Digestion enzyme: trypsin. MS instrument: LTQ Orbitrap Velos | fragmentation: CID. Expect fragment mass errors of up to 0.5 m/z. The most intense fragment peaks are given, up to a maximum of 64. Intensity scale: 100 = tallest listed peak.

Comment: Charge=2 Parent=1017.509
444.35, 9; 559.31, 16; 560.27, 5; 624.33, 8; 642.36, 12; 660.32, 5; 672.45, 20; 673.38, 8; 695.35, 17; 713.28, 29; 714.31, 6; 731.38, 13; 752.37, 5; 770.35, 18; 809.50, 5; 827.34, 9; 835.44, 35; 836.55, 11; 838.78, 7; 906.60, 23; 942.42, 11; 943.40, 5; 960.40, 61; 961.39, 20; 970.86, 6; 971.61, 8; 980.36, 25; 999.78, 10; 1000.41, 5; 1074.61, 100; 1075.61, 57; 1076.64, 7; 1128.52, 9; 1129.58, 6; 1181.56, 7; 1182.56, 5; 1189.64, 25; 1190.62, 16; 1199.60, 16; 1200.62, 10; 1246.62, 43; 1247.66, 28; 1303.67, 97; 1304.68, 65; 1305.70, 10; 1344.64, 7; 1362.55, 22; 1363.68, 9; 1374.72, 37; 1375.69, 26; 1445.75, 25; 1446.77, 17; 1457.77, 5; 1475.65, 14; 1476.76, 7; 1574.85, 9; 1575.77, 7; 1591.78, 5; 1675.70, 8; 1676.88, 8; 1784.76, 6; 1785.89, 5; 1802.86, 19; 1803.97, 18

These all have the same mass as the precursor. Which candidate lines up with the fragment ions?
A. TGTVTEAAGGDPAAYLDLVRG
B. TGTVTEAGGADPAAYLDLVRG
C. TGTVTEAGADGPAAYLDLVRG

Option A: TGTVTEAAGGDPAAYLDLVRG.

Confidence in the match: 99%
Explained peaks:
444.35,y(4)
559.31,y(5)
560.27,y(5) iso1
642.36,b(7)-18
660.32,b(7)
672.45,y(6)
673.38,y(6) iso1
713.28,b(8)-18
714.31,b(8)-18 iso1
731.38,b(8)
770.35,b(9)-18
827.34,b(10)-18
835.44,y(7)
836.55,y(7) iso1
906.60,y(8)
942.42,b(11)-18
943.40,b(11)-18 iso1
960.40,b(11)
961.39,b(11) iso1
1074.61,y(10)
1075.61,y(10) iso1
1128.52,b(13)
1129.58,b(13) iso1
1181.56,b(14)-18
1189.64,y(11)
1190.62,y(11) iso1
1199.60,b(14)
1200.62,b(14) iso1
1246.62,y(12)
1247.66,y(12) iso1
1303.67,y(13)
1304.68,y(13) iso1
1344.64,b(15)-18
1362.55,b(15)
1363.68,b(15) iso1
1374.72,y(14)
1375.69,y(14) iso1
1445.75,y(15)
1446.77,y(15) iso1
1457.77,b(16)-18
1475.65,b(16)
1476.76,b(16) iso1
1574.85,y(16)
1575.77,y(16) iso1
1675.70,y(17)
1676.88,y(17) iso1
1784.76,b(19)-18
1802.86,b(19)
1803.97,b(19) iso1